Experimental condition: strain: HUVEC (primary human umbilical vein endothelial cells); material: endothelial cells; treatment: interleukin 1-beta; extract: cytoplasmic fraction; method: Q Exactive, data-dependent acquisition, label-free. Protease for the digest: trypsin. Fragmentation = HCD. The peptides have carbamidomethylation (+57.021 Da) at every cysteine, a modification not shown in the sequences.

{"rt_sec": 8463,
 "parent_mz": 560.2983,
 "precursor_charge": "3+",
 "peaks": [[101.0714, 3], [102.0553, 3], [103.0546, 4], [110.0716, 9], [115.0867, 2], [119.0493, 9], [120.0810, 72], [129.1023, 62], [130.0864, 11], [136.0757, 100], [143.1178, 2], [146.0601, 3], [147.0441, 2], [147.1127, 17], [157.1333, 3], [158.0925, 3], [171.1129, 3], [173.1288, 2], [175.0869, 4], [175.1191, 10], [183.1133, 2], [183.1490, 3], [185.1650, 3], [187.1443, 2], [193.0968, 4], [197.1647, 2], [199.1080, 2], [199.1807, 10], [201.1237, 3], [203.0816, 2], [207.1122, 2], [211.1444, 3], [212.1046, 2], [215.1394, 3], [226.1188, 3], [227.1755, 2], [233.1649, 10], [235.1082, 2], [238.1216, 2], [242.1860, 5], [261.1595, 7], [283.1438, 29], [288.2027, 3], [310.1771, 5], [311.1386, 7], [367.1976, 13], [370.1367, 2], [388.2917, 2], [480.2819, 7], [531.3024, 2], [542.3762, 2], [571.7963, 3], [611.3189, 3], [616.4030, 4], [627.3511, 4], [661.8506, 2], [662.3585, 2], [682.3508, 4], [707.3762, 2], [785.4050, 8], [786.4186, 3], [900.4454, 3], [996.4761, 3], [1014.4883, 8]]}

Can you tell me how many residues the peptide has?
Residues: 14.

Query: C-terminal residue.
The residue is lysine (K).

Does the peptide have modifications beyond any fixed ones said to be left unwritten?
Negative.

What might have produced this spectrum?
YFLLKNDGTFIGYK 99%

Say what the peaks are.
[(120.0810, "F immonium"), (129.1023, "y1-H2O"), (130.0864, "y1-NH3"), (136.0757, "Y immonium"), (143.1178, "int IG-CO"), (147.1127, "y1"), (171.1129, "int IG"), (199.1807, "int LL-CO"), (227.1755, "int LL"), (233.1649, "int FL-CO"), (242.1860, "int LK"), (261.1595, "int FL"), (283.1438, "a2"), (310.1771, "y2"), (311.1386, "b2"), (367.1976, "y3"), (480.2819, "y4"), (571.7963, "y10^2"), (627.3511, "y5"), (900.4454, "y8"), (996.4761, "y9-H2O"), (1014.4883, "y9")]

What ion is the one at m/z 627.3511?
It is y5 at m/z 627.3511: the last 5 residues (FIGYK), charge 1+.

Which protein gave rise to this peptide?
RAC-alpha serine/threonine-protein kinase (AKT1, P31749), residues 26 to 39.

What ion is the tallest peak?
Peak at m/z 136.0757, assigned Y immonium: the immonium ion of tyrosine.